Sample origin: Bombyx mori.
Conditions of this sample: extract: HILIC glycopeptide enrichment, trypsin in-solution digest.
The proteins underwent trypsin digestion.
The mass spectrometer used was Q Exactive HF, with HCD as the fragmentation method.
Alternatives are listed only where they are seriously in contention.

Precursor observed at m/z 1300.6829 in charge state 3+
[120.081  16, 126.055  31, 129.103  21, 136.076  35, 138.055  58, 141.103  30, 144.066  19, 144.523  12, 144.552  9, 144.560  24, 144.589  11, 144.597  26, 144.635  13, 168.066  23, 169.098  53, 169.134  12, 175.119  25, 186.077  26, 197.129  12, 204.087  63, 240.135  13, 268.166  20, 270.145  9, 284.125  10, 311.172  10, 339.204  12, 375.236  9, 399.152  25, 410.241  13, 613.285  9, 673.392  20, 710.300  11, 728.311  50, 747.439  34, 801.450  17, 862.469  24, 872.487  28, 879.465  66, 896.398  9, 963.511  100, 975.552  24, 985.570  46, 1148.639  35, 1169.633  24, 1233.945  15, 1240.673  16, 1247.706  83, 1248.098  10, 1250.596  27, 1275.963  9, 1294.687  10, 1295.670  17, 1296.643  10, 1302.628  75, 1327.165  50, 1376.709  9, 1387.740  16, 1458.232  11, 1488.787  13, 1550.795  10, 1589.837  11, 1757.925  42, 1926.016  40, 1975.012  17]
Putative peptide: KGSITSVQAIYVPADDLTDPAPATTFAH(cam)LDATTVLSR (high)
Calculated monoisotopic mass: 3898.9953 Da | Precursor mass error: +8.1 ppm | Intensity explained: 61% | Bonds covered: 18 of 36 | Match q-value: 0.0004
Fragment ions:
120.081 → imm F
136.076 → imm Y
169.098 → b2-NH3
169.134 → internal-VP-CO
175.119 → y1
197.129 → internal-VP
240.135 → internal-APA
268.166 → internal-VPA
270.145 → internal-PAT
284.125 → internal-PAD
375.236 → y3
399.152 → internal-PADD
613.285 → internal-PADDLT
673.392 → b7
747.439 → y7
801.450 → b8
862.469 → y8
872.487 → b9
879.465 → y16++
963.511 → y18++
975.552 → y9
985.570 → b10
1148.639 → b11
1169.633 → y10
1240.673 → y11
1247.706 → b12
1294.687 → p-H2O+++
1327.165 → y25++
1376.709 → y26++
1387.740 → y12
1458.232 → y27++
1488.787 → y13
1589.837 → y14
1757.925 → y16
1926.016 → y18
1975.012 → b19